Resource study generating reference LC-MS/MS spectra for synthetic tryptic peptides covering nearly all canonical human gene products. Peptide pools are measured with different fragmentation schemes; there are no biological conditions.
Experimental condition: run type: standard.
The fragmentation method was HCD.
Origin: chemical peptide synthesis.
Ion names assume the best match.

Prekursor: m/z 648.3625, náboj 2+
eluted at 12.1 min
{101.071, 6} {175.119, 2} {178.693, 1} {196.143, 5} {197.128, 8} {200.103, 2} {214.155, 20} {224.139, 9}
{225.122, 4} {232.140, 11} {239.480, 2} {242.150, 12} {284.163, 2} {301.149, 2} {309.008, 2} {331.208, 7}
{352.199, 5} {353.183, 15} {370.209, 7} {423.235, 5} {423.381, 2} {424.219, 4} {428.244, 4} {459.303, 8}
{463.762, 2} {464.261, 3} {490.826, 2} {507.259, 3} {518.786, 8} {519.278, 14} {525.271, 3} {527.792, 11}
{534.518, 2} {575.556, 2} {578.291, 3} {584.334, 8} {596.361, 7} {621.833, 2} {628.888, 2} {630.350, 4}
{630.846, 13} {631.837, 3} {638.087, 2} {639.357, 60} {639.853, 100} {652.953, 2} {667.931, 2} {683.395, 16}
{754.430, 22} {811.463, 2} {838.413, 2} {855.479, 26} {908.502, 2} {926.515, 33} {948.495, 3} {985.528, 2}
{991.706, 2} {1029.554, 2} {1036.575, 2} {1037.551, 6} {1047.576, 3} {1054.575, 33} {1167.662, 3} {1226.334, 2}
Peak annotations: 175.119 = y1, 232.140 = y2, 331.208 = y3, 459.303 = y4, 596.361 = y5, 683.395 = y6, 754.430 = y7, 855.479 = y8, 428.244 = y8++, 926.515 = y9, 463.762 = y9++, 1054.575 = y10, 527.792 = y10++, 1167.662 = y11, 584.334 = y11++, 242.150 = b2, 370.209 = b3, 908.502 = y9-H2O, 1037.551 = y10-NH3, 518.786 = y10-H2O++, 519.278 = y10-NH3++, 224.139 = b2-H2O, 225.122 = b2-NH3, 352.199 = b3-H2O, 353.183 = b3-NH3, 423.235 = b4-H2O, 424.219 = b4-NH3, 525.271 = b5-NH3, 948.495 = b9-NH3, 101.071 = a1, 214.155 = a2, 639.357 = prec-H2O++, 639.853 = prec-NH3++, 200.103 = internal QA, 301.149 = internal QAT
Candidate: QLQATASHKVGR
P(correct): 0.99
Other possibilities: nothing close
PTMs: none
Molecular formula: C54H94N20O17
Intensity explained: 85%
Bonds covered: 11 of 11
Neutral mass: 1294.710 Da
Order taken from the database: none